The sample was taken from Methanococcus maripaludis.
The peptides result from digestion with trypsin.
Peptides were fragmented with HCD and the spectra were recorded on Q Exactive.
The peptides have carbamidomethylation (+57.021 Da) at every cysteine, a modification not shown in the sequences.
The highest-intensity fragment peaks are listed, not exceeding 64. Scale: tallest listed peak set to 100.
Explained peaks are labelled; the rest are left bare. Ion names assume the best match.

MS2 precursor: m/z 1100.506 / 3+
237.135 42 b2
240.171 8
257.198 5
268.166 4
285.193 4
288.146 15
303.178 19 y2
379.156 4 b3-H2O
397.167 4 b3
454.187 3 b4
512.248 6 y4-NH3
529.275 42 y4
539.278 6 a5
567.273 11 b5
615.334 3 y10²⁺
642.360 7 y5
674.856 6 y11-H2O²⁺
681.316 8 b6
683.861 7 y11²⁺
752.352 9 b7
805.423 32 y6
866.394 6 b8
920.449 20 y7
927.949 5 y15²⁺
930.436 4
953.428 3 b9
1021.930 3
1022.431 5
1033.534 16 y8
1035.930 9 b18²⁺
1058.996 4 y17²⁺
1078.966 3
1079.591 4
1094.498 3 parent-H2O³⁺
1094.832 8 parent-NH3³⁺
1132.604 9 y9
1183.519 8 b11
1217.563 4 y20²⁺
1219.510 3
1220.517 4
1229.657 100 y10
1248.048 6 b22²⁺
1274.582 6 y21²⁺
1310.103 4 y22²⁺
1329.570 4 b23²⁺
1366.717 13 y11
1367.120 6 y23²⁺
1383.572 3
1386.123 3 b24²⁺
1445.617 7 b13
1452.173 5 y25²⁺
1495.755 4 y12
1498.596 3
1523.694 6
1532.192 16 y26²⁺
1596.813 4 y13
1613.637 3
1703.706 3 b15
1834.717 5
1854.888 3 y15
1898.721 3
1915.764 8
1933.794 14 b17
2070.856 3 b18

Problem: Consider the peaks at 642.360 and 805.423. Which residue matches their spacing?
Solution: Observed difference: 163.063. Matching residue: tyrosine (Y). Residue mass: 163.063.

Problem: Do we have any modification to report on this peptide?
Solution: Nope.

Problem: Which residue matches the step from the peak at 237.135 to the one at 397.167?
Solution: The observed gap, 160.032, agrees with the residue mass of cysteine (C) with carbamidomethylation, 160.031.

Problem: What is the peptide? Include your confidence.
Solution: HVCGLNANSTEFDEETEHPVIDYIPEQR
ID confidence: 0.99